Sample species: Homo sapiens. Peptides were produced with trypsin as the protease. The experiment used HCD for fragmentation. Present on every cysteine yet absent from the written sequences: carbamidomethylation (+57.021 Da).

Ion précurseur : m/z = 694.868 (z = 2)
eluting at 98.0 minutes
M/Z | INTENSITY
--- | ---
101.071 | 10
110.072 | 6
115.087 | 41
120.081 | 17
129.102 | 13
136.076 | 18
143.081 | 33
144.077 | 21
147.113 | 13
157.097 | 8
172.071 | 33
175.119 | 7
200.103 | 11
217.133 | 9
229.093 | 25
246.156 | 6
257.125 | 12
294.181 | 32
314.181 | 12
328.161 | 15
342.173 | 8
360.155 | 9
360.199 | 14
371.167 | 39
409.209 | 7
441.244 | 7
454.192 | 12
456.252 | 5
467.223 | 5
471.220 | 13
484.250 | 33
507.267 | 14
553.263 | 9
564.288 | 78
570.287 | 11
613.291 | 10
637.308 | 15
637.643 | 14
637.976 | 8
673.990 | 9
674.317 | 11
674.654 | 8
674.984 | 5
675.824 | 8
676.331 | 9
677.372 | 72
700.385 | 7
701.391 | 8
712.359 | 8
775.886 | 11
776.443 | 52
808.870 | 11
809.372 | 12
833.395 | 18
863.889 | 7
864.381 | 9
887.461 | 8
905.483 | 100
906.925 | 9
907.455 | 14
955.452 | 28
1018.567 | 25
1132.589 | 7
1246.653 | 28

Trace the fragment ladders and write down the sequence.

The 2+ precursor at m/z 694.868 corresponds to a neutral mass of 1387.721 Da.

y series (read from the C-terminus; start 19.018, water plus a proton):
y1 175.119: +156.101 = R
y2 246.156: +71.037 = A
y3 360.199: +114.043 = N
y4 507.267: +147.068 = F
y5 564.288: +57.021 = G
y6 677.372: +113.084 = L/I
y7 776.443: +99.071 = V
y8 905.483: +129.040 = E
y9 1018.567: +113.084 = L/I
y 1246.653: +228.086 = a gap consistent with M + P, or N + N
The whole peptide (MH+) lies 142.08 above the last y ion, matching a mass that would fit A + A

b ladder (N-terminus first), start = proton (1.007):
b 143.081: +142.074 = a mass that would fit A + A
b 200.103: +57.022 = G
b 257.125: +57.022 = G
b 371.167: +114.042 = N
b 484.250: +113.083 = L/I
b 613.291: +129.041 = E
b 712.359: +99.068 = V

So far the sequence reads {142.074}GGNLEVLGFNAR, with masses in place of the unread parts. L stands for leucine or isoleucine, which have the same mass.

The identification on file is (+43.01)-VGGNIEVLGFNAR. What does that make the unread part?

142.074 = (+43.01)-V (calculated 142.074)
Peptide mass: 1387.721 Da (calculated).

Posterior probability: 0.99
Explained peaks: 175.119 -> y1, 246.156 -> y2, 360.199 -> y3, 507.267 -> y4, 564.288 -> y5, 677.372 -> y6, 776.443 -> y7, 905.483 -> y8, 1018.567 -> y9, 1246.653 -> y12, 143.081 -> b1, 200.103 -> b2, 257.125 -> b3, 371.167 -> b4, 484.250 -> b5, 613.291 -> b6, 712.359 -> b7, 467.223 -> b5-NH3, 115.087 -> a1, 144.077 -> int GN-CO, 172.071 -> int GN, 229.093 -> int GGN, 120.081 -> immonium F